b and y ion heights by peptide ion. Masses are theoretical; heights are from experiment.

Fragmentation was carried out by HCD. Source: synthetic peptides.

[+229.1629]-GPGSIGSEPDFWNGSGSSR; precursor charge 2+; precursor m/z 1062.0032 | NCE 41
Mz = 175.119, RelativeIntensity = 29, ann = y1
Mz = 262.151, RelativeIntensity = 11, ann = y2
Mz = 287.192, RelativeIntensity = 53, ann = b1
Mz = 349.183, RelativeIntensity = 6, ann = y3
Mz = 384.244, RelativeIntensity = 5, ann = b2
Mz = 406.204, RelativeIntensity = 12, ann = y4
Mz = 441.266, RelativeIntensity = 25, ann = b3
Mz = 493.237, RelativeIntensity = 8, ann = y5
Mz = 528.298, RelativeIntensity = 72, ann = b4
Mz = 550.258, RelativeIntensity = 18, ann = y6
Mz = 641.382, RelativeIntensity = 24, ann = b5
Mz = 664.301, RelativeIntensity = 10, ann = y7
Mz = 698.403, RelativeIntensity = 19, ann = b6
Mz = 785.435, RelativeIntensity = 18, ann = b7
Mz = 850.380, RelativeIntensity = 11, ann = y8
Mz = 914.478, RelativeIntensity = 32, ann = b8
Mz = 997.449, RelativeIntensity = 100, ann = y9
Mz = 1112.476, RelativeIntensity = 3, ann = y10
Mz = 1126.558, RelativeIntensity = 24, ann = b10
Mz = 1209.528, RelativeIntensity = 30, ann = y11
Mz = 1273.626, RelativeIntensity = 4, ann = b11
Mz = 1482.624, RelativeIntensity = 5, ann = y14
Mz = 1595.708, RelativeIntensity = 2, ann = y15

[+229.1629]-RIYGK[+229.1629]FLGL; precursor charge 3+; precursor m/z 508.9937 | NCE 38
Mz = 132.102, RelativeIntensity = 67, ann = y1
Mz = 189.123, RelativeIntensity = 100, ann = y2
Mz = 193.639, RelativeIntensity = 42, ann = b1²⁺
Mz = 250.181, RelativeIntensity = 4, ann = b2²⁺
Mz = 302.207, RelativeIntensity = 10, ann = y3
Mz = 331.713, RelativeIntensity = 8, ann = b3²⁺
Mz = 360.224, RelativeIntensity = 6, ann = b4²⁺
Mz = 386.271, RelativeIntensity = 24, ann = b1
Mz = 449.276, RelativeIntensity = 2, ann = y4
Mz = 538.853, RelativeIntensity = 40, ann = b5²⁺
Mz = 612.387, RelativeIntensity = 70, ann = b6²⁺
Mz = 662.419, RelativeIntensity = 10, ann = b3
Mz = 668.929, RelativeIntensity = 28, ann = b7²⁺
Mz = 697.440, RelativeIntensity = 29, ann = b8²⁺
Mz = 719.440, RelativeIntensity = 16, ann = b4
Mz = 806.534, RelativeIntensity = 5, ann = y5
Mz = 863.555, RelativeIntensity = 13, ann = y6
Mz = 1026.619, RelativeIntensity = 11, ann = y7
Mz = 1139.703, RelativeIntensity = 7, ann = y8

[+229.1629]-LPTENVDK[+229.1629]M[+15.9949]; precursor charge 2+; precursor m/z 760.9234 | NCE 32
Mz = 166.053, RelativeIntensity = 1, ann = y1
Mz = 343.254, RelativeIntensity = 100, ann = b1
Mz = 440.307, RelativeIntensity = 2, ann = b2
Mz = 523.311, RelativeIntensity = 19, ann = y2
Mz = 541.273, RelativeIntensity = 3, ann = y7²⁺
Mz = 541.355, RelativeIntensity = 2, ann = b3
Mz = 589.800, RelativeIntensity = 8, ann = y8²⁺
Mz = 638.338, RelativeIntensity = 8, ann = y3
Mz = 670.397, RelativeIntensity = 11, ann = b4
Mz = 678.400, RelativeIntensity = 19, ann = b8²⁺
Mz = 737.406, RelativeIntensity = 3, ann = y4
Mz = 784.440, RelativeIntensity = 9, ann = b5
Mz = 851.449, RelativeIntensity = 5, ann = y5
Mz = 883.509, RelativeIntensity = 8, ann = b6
Mz = 980.492, RelativeIntensity = 3, ann = y6
Mz = 998.536, RelativeIntensity = 42, ann = b7
Mz = 1081.540, RelativeIntensity = 3, ann = y7
Mz = 1178.592, RelativeIntensity = 52, ann = y8

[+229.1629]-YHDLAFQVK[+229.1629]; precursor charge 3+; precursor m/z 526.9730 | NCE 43
Mz = 265.650, RelativeIntensity = 29, ann = b2²⁺
Mz = 323.163, RelativeIntensity = 100, ann = b3²⁺
Mz = 376.276, RelativeIntensity = 41, ann = y1
Mz = 379.705, RelativeIntensity = 20, ann = b4²⁺
Mz = 393.234, RelativeIntensity = 14, ann = b1
Mz = 415.224, RelativeIntensity = 9, ann = b5²⁺
Mz = 475.344, RelativeIntensity = 32, ann = y2
Mz = 530.292, RelativeIntensity = 9, ann = b2
Mz = 603.403, RelativeIntensity = 11, ann = y3
Mz = 645.319, RelativeIntensity = 41, ann = b3
Mz = 750.471, RelativeIntensity = 5, ann = y4
Mz = 758.403, RelativeIntensity = 9, ann = b4
Mz = 821.508, RelativeIntensity = 2, ann = y5
Mz = 829.441, RelativeIntensity = 6, ann = b5